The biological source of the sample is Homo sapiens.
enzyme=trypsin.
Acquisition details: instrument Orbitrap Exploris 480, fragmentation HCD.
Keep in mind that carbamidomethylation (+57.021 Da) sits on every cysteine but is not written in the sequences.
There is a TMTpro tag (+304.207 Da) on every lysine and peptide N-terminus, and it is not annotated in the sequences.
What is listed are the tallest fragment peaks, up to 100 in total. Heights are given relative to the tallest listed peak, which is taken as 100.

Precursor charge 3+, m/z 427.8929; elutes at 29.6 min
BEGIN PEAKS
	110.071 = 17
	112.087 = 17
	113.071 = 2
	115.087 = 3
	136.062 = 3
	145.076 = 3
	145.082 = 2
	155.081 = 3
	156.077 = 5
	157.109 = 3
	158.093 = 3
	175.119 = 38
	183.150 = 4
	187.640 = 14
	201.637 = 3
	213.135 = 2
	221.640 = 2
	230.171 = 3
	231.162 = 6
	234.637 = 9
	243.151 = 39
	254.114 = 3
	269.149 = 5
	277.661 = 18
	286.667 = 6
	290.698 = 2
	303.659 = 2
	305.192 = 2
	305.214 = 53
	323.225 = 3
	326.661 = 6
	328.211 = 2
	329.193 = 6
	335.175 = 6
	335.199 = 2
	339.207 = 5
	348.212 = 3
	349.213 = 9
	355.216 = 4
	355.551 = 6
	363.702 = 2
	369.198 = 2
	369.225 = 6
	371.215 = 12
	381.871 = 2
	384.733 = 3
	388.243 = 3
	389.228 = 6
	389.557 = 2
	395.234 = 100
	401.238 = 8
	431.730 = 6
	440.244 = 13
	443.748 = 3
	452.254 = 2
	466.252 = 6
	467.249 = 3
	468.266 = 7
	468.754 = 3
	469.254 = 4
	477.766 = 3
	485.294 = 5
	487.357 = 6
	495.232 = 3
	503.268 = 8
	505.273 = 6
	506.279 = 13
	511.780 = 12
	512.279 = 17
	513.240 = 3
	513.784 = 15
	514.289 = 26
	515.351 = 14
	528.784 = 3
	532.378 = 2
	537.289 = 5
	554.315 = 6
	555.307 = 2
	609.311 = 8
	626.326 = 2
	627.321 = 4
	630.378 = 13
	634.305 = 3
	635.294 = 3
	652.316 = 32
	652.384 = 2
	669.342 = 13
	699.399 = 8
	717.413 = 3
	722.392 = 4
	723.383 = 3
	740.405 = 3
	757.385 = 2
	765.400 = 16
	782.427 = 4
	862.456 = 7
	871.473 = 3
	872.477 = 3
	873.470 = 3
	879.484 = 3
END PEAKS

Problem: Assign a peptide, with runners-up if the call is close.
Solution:
1) PLDS[+79.9663]PGRR (firm)

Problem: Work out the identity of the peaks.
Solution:
* 175.119 = y1
* 388.243 = y3
* 485.294 = y4
* 243.151 = y4 2+
* 515.351 = b2
* 630.378 = b3
* 157.109 = y1-H2O
* 158.093 = y1-NH3
* 371.215 = y3-NH3
* 468.266 = y4-NH3
* 234.637 = y4-NH3 2+
* 554.315 = y5-H3PO4
* 277.661 = y5-H3PO4 2+
* 669.342 = y6-H3PO4
* 335.175 = y6-H3PO4 2+
* 782.427 = y7-H3PO4
* 699.399 = b4-H3PO4
* 487.357 = a2
* 395.234 = p-H3PO4 3+
* 112.087 = imm R-NH3
* 305.214 = whole tag

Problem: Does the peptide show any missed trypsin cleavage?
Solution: The count is 1, after R7.